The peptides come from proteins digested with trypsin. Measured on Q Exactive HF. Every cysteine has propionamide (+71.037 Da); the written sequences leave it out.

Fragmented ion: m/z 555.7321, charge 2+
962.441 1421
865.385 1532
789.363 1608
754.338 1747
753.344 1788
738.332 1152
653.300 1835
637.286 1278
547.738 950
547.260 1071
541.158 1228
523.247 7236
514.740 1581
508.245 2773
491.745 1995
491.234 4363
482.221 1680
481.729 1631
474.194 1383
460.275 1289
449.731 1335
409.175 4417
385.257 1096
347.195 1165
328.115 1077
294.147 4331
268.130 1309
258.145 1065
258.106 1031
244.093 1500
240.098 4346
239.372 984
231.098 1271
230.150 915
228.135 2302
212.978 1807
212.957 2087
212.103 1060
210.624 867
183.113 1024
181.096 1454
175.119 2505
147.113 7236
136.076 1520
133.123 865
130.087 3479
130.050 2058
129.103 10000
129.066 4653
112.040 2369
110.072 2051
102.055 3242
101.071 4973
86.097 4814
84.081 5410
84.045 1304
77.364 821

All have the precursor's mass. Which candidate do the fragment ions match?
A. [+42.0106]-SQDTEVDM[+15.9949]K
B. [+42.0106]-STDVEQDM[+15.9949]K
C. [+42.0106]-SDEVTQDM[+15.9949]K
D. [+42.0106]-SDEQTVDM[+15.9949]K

Choice A, [+42.0106]-SQDTEVDM[+15.9949]K. b and y ions matched in the spectrum: 8 for A, 5 for B, 4 for C and 5 for D.

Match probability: 99%
Matched peaks:
84.045 imm(E-H2O)
84.081 imm(K-NH3)
101.071 imm(Q)
102.055 a(1)+
129.103 y(1)-H2O+
130.050 b(1)+
130.087 y(1)-NH3+
147.113 y(1)+
230.150 y(2)-CH4SO+
240.098 b(2)-H2O+
258.106 b(2)+
294.147 y(2)+
409.175 y(3)+
508.245 y(4)+
637.286 y(5)+
738.332 y(6)+
789.363 y(7)-CH4SO+